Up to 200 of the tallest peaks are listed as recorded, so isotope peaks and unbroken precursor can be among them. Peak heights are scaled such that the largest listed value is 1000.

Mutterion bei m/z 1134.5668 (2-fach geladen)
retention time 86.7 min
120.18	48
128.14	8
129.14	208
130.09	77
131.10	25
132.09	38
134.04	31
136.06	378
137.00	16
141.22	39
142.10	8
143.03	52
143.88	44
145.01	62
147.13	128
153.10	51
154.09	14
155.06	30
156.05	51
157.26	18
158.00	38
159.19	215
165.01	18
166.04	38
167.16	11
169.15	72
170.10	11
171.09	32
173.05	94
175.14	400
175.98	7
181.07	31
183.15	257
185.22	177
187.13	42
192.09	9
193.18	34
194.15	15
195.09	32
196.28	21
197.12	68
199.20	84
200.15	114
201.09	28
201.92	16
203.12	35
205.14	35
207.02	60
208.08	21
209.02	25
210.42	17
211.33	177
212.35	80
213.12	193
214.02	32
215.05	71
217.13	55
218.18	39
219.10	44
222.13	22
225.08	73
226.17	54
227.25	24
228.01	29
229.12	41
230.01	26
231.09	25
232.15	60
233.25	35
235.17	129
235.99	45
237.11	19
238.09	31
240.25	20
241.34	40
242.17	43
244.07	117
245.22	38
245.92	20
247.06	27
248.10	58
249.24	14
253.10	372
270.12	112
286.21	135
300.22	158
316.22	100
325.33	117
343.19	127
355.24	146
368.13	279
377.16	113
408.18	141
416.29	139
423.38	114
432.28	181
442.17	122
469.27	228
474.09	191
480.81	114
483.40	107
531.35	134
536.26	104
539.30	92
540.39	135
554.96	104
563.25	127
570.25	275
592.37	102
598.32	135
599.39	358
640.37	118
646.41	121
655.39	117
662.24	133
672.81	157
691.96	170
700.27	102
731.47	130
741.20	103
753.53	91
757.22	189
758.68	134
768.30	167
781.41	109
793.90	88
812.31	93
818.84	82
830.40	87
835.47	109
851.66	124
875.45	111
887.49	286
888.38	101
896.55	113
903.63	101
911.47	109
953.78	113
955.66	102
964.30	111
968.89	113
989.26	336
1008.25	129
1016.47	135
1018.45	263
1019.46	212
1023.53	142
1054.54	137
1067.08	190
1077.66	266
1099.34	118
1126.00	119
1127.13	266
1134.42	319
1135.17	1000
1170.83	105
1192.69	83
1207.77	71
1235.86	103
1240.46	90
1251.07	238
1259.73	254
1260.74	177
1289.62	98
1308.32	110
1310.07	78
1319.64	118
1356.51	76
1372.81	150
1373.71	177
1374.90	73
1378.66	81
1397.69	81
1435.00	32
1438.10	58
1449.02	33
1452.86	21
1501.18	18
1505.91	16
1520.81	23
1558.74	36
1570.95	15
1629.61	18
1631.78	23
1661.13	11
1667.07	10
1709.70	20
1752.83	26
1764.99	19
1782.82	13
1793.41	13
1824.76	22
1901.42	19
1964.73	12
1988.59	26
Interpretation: DHDTEGLKIQIMPQVWAMR 99%
Modifications: none
Chemical formula: C99H158N28O29S2
Mass error: -0.0 ppm
Cleavages seen: 14 of 18
Protein match: Isocitrate dehydrogenase [NADP] (MSMEG_1654, A0QSZ3)
Protein positions: 511-529
Observed mass: 2267.119 Da
Fragment matches:
y1	175.14
y3	377.16
y4	563.25
y5	662.24
y7	887.49
y8	1018.45
y10	1259.73
y11	1372.81
b2	253.10
b3	368.13
b4	469.27
b5	598.32
b6	655.39
b7	768.30
b8	896.55
b2-H2O	235.17
a2	225.08
a5	570.25
W immonium	159.19
y7 13C	888.38
y8 13C	1019.46
y10 13C	1260.74

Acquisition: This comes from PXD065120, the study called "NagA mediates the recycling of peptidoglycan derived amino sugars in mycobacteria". The sample material stems from Mycolicibacterium smegmatis. Experimental condition: material: whole cells; medium: Middlebrook 7H9; time: mid-exponential phase (OD600 0.8); genotype: wild type. Proteolysis was carried out with trypsin. The instrument used was Orbitrap Fusion. Low-resolution MS/MS; allow 0.5 m/z on fragment masses.